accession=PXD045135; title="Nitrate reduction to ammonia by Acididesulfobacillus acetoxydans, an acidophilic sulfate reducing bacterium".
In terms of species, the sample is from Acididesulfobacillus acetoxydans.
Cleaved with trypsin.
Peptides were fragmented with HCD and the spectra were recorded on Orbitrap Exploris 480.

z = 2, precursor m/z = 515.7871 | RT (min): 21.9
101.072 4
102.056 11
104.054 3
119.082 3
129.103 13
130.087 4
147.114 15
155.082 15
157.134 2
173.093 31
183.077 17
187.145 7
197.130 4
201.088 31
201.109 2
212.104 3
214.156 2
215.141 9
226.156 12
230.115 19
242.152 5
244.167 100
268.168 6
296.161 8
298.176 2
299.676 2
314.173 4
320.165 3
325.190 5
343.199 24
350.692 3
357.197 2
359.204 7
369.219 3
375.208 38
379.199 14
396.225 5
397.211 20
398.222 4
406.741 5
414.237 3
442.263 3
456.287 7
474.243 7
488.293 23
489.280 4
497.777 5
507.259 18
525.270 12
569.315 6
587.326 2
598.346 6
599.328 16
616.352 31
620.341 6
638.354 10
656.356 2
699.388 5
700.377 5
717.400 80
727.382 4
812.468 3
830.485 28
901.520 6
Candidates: {"EALTQIMPK": "firm"}
Modifications: none | Elemental formula: C45H79N11O14S | Monoisotopic mass: 1029.5529 Da | Precursor mass error: +6.6 ppm | Explained intensity: 85% | Bonds covered: 8 of 8 | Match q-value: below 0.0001 | Protein: Hut operon positive regulatory protein (DEACI_2584, A0A8S0W3V9) | Location: 84-92 | Protein's organism: Acididesulfobacillus acetoxydans
Peak assignments: 147.114 -> y1+, 244.167 -> y2+, 375.208 -> y3+, 488.293 -> y4+, 616.352 -> y5+, 717.400 -> y6+, 359.204 -> y6++, 830.485 -> y7+, 901.520 -> y8+, 201.088 -> b2+, 314.173 -> b3+, 129.103 -> y1-H2O+, 130.087 -> y1-NH3+, 226.156 -> y2-H2O+, 357.197 -> y3-H2O+, 599.328 -> y5-NH3+, 699.388 -> y6-H2O+, 700.377 -> y6-NH3+, 350.692 -> y6-NH3++, 812.468 -> y7-H2O+, 406.741 -> y7-H2O++, 442.263 -> y8-H2O++, 183.077 -> b2-H2O+, 296.161 -> b3-H2O+, 397.211 -> b4-H2O+, 525.270 -> b5-H2O+, 638.354 -> b6-H2O+, 102.056 -> a1+, 173.093 -> a2+, 187.145 -> int(LT-CO), 197.130 -> int(LT-H2O), 212.104 -> int(TQ-H2O), 214.156 -> int(QI-CO), 215.141 -> int(LT), 230.115 -> int(TQ), 242.152 -> int(QI), 325.190 -> int(LTQ-H2O), 343.199 -> int(LTQ), 414.237 -> int(ALTQ), 456.287 -> int(LTQI), 474.243 -> int(TQIM), 101.072 -> Q immonium, 104.054 -> M immonium